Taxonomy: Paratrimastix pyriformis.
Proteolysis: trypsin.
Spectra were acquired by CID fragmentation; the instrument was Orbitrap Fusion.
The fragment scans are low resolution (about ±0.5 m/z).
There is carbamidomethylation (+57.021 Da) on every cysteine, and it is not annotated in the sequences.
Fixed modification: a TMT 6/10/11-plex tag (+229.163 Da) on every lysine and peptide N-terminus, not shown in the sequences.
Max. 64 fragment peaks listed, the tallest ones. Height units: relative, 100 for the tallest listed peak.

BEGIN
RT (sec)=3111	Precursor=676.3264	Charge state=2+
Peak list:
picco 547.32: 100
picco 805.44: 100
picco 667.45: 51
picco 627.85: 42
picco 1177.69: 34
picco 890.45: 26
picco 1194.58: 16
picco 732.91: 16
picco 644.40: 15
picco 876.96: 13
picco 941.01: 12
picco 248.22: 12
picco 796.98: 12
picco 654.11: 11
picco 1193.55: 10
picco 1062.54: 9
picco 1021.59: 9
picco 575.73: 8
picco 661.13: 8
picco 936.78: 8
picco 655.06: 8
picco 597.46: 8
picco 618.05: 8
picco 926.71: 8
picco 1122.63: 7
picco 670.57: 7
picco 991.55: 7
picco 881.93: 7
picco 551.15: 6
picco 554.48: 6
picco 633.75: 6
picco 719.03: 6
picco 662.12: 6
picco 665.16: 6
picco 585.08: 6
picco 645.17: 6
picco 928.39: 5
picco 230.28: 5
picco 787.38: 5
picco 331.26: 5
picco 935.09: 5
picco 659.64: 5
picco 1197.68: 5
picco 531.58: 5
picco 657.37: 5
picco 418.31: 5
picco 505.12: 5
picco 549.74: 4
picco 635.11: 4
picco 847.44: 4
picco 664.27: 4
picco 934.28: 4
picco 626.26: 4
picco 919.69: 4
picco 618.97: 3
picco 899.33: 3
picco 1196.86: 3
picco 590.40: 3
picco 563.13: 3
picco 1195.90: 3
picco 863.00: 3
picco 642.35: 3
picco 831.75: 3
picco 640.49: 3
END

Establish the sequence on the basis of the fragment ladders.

Converting the precursor at m/z 676.3264 (2+) to neutral mass gives 1350.638 Da.

y series | from C-terminus | start H2O + H+ (19.018):
y? 547.32: +528.30 = an open gap
y? 847.44: +300.12 = a gap consistent with H + Y, or N + W
y? 1021.59: +174.15 = a gap consistent with S + S
Step from the last y ion to MH+: 330.06 = T with the terminal +229.16

b ions, from the N-terminus, starting at a proton (1.007):
b1 331.26: +330.25 = T with the terminal +229.16
b2 418.31: +87.05 = S
b? 805.44: +387.13 = an open gap
b? 991.55: +186.11 = W
b? 1062.54: +70.99 = A
b? 1177.69: +115.15 = D
Remainder from the last b ion to MH+ minus water: 155.94 = R

Joining the ladders at b 418.31 and y 847.44: 86.90 = S

Combined: TSS<gap 300.12>WADR. These steps give only the mass of each gap.

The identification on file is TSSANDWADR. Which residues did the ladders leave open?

AND accounts for the 300.12 gap (calc. 300.107).
Peptide mass: 1350.637 Da (calculated).

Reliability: 99%
Annotated peaks:
331.26,b1
418.31,b2
547.32,y4
644.40,y5-H2O
667.45,precursor-H2O++
787.38,b6-H2O
805.44,b6
847.44,y7
991.55,b7
1021.59,y9
1062.54,b8
1177.69,b9